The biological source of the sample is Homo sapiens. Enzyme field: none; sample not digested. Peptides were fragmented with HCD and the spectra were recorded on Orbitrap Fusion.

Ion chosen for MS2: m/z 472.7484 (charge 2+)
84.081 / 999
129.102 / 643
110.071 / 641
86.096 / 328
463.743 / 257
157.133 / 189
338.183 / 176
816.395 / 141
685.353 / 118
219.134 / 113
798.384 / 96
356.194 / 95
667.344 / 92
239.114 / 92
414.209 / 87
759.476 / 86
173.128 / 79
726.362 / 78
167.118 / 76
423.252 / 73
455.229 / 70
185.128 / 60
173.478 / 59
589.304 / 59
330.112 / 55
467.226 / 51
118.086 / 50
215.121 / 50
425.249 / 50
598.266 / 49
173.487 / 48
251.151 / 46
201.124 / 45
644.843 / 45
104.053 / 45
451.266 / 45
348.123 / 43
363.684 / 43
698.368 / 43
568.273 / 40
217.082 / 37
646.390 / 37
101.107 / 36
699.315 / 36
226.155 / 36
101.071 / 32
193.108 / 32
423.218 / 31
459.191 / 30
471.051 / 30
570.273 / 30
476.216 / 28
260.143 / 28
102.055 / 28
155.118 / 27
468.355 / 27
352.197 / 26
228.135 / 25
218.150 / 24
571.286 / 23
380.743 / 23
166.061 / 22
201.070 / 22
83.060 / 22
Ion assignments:
y1+ +V 118.086
y2+ +T 219.134
y3+ +H 356.194
y6+ +SEI 685.353
y7+ +M 816.395
b2+ +KM 260.143
b4+ +SE 476.216
b5+ +I 589.304
b6+ +H 726.362
b6++ 363.684
b7++ +T 414.209
y2-H2O+ 201.124
y3-H2O+ 338.183
y4-H2O+ 451.266
y6-H2O+ 667.344
y7-H2O+ 798.384
b4-NH3+ 459.191
b5-H2O+ 571.286
a1+ 101.107
a6+ 698.368
parent-H2O++ 463.743
int(SE) 217.082
int(HT) 239.114
int(IH) 251.151
int(MSE-H2O) 330.112
int(MSE) 348.123
int(IHT) 352.197
int(SEIH) 467.226
imm. K-NH3 84.081
imm. L/I 86.096
imm. E 102.055
imm. M 104.053
imm. H 110.071
First choice: KMSEIHTV, 99%
Mods: none | Formula: C40H69N11O13S | Monoisotopic mass: 943.4797 Da | Bond coverage: 6 of 7 | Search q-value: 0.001 | Order taken from the database: S3-E4